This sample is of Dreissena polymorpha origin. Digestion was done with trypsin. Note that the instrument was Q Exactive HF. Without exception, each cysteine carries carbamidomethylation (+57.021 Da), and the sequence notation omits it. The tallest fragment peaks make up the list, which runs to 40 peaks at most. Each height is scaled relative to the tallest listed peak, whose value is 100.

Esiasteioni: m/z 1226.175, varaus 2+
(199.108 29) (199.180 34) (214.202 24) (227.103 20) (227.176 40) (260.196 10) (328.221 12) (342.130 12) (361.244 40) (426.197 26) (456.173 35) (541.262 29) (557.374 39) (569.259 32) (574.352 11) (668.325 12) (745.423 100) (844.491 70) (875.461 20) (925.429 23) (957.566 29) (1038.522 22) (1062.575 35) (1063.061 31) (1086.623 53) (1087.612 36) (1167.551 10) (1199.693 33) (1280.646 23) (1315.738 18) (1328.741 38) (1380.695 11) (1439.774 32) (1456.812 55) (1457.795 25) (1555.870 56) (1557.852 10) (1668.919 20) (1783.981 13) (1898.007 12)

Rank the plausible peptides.
LLTPENN[+0.9840]IVQEIEIVGNNVTLK
Chance of being right: 85%
Could also be: LLTPEN[+0.9840]NIVQEIEIVGNNVTLK (10%)
Positional isomers that this scan does not fully resolve.

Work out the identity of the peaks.
745.423 y7; 844.491 y8; 1555.870 y14; 1456.812 y13; 1086.623 y10; 227.176 b2; 361.244 y3; 1328.741 y12; 456.173 int. PENN[+0.9840]; 1062.575 y19++; 199.180 a2; 1199.693 y11; 569.259 int. PENN[+0.9840]I; 1439.774 y13-NH3; 199.108 int. TP; 957.566 y9; 227.103 int. PE; 1783.981 y16; 328.221 b3; 668.325 int. PENN[+0.9840]IV; 1898.007 y17; 574.352 y5; 260.196 y2